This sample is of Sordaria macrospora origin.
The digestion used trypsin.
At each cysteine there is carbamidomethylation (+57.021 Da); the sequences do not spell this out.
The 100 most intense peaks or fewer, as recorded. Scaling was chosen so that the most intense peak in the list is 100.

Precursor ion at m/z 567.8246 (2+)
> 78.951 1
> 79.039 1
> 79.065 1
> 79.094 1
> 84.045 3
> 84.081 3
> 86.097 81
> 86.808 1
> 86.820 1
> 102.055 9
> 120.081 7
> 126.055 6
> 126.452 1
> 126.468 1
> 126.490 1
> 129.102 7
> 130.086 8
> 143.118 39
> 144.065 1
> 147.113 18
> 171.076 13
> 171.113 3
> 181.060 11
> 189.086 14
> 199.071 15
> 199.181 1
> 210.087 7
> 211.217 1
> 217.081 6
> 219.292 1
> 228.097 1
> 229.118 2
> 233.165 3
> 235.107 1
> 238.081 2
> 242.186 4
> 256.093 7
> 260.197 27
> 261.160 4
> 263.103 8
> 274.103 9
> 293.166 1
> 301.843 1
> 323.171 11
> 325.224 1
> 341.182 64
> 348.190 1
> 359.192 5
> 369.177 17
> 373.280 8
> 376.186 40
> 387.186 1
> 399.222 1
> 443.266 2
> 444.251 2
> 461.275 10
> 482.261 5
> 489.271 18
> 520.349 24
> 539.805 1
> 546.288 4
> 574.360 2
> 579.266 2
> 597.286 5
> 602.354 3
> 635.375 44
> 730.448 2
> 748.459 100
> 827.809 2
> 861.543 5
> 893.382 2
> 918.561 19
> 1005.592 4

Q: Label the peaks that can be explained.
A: 147.113 is y1; 260.197 is y2; 373.280 is y3; 520.349 is y4; 635.375 is y5; 748.459 is y6; 861.543 is y7; 918.561 is y8; 1005.592 is y9; 217.081 is b2; 274.103 is b3; 387.186 is b4; 129.102 is y1-H2O; 130.086 is y1-NH3; 242.186 is y2-H2O; 730.448 is y6-H2O; 199.071 is b2-H2O; 256.093 is b3-H2O; 369.177 is b4-H2O; 482.261 is b5-H2O; 597.286 is b6-H2O; 102.055 is a1; 189.086 is a2; 359.192 is a4; 143.118 is GI-CO internal; 171.113 is GI internal; 229.118 is LD internal; 233.165 is FI-CO internal; 235.107 is DF-CO internal; 261.160 is FI internal; 263.103 is DF internal; 376.186 is LDF internal; 399.222 is GILD internal; 489.271 is ILDF internal; 84.045 is Imm-E-H2O; 84.081 is Imm-K-NH3; 86.097 is Imm-L/I; 120.081 is Imm-F

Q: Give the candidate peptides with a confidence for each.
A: ESGILDFILK [99%]

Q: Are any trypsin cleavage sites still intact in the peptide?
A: None.

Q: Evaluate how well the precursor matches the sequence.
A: Computed m/z 567.8239, giving +1.3 ppm error.